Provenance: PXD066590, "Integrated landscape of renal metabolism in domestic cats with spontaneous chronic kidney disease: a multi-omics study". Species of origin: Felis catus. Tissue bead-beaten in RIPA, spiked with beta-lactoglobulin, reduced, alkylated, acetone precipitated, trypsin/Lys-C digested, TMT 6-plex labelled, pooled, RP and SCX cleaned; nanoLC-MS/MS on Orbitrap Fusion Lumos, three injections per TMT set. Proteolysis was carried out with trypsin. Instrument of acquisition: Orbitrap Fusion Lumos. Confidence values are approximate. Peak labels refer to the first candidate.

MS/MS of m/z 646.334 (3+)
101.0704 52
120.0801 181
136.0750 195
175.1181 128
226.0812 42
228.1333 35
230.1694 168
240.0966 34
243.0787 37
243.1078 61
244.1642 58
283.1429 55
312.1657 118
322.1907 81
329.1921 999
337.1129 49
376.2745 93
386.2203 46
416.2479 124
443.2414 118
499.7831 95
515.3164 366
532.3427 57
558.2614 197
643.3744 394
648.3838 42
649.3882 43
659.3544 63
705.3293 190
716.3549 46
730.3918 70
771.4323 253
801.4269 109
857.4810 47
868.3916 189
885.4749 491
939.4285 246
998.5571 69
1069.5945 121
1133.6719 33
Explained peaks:
ion	m/z
y1 +R	175.1181
y3 +PG	329.1921
y6 +GGD	558.2614
y7 +F	705.3293
y8 +Y	868.3916
y9 +A	939.4285
b1 +[TMT6plex]-W	416.2479
b2 +V	515.3164
b3 +Q	643.3744
b4 +Q	771.4323
b5 +N	885.4749
b6 +I	998.5571
b7 +A	1069.5945
y3-NH3	312.1657
a5	857.4810
int VQ	228.1333
int QN	243.1078
Q immonium	101.0704
F immonium	120.0801
Y immonium	136.0750
cleaved tag	230.1694
Candidate sequences: {"[TMT6plex]-WVQQNIAYFGGDPGR": "near certain, 99%"}
Modifications: a TMT 6/10/11-plex tag on the N-terminus; Share of listed intensity explained: 80%; Bonds covered: 11 of 14; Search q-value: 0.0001; Source protein: Carboxylic ester hydrolase (CES2, A0ABI7W7D5); Residues the ladder does not order: G10-D12, P13-G14